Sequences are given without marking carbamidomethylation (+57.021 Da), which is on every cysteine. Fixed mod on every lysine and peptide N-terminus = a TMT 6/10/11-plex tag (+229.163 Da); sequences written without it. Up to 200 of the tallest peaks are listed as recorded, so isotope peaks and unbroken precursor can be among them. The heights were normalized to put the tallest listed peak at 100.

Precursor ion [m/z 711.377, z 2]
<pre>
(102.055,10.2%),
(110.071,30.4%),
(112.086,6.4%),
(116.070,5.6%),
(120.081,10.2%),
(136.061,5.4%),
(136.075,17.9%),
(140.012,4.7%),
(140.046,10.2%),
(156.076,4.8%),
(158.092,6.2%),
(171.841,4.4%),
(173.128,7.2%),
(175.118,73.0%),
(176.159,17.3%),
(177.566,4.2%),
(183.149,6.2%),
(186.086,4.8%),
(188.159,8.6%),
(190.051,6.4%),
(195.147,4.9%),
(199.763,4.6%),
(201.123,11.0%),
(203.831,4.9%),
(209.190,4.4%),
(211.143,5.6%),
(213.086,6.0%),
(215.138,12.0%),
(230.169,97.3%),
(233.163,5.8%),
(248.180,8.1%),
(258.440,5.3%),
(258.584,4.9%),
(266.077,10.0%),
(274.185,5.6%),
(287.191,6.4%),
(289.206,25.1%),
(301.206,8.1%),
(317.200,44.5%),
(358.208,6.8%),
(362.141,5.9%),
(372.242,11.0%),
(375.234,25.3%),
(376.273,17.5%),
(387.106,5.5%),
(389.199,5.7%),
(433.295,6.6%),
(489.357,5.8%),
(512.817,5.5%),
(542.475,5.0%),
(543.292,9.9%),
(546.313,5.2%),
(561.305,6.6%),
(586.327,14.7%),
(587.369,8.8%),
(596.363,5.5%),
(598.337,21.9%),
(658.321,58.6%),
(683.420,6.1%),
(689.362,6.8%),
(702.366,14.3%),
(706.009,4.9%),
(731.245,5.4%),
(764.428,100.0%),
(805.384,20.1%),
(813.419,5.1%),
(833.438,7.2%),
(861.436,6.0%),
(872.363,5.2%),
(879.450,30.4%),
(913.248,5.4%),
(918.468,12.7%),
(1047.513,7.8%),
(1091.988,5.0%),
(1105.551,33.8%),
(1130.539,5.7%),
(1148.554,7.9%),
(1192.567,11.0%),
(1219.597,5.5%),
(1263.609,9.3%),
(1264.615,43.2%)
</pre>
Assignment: SPEDFLETVR
Posterior probability: 99%
Modified residues: only the fixed ones; Chemical formula: C60[13C]4H101N14[15N]O21; Calculated monoisotopic mass: 1420.7401 Da; Explained intensity: 57%; Bond coverage: 8 of 9; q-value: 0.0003; From protein: Glutamate dehydrogenase (NEMVEDRAFT_v1g227888, A7RFX2); Position in protein: 12-21; Species: Nematostella vectensis; Neutral mass: 1420.739 Da
Labelled peaks:
immonium E 102.055
immonium R-NH3 112.086
immonium F 120.081
y1-NH3 158.092
TV-CO internal 173.128
y1 175.118
TV internal 201.123
cleaved tag 230.169
y2 274.185
a1 289.206
b1 317.200
y3-NH3 358.208
y3 375.234
b3 543.292
b4 658.321
prec-H2O 2+ 702.366
y6 764.428
b5 805.384
y7-H2O 861.436
y7 879.450
b6 918.468
b7 1047.513
y9 1105.551
b8-H2O 1130.539
b8 1148.554

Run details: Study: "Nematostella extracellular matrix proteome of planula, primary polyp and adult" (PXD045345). This one is from Nematostella vectensis. Sample details: material: decellularized mesoglea (extracellular matrix). Proteins were digested with trypsin. The peptides were measured on Q Exactive.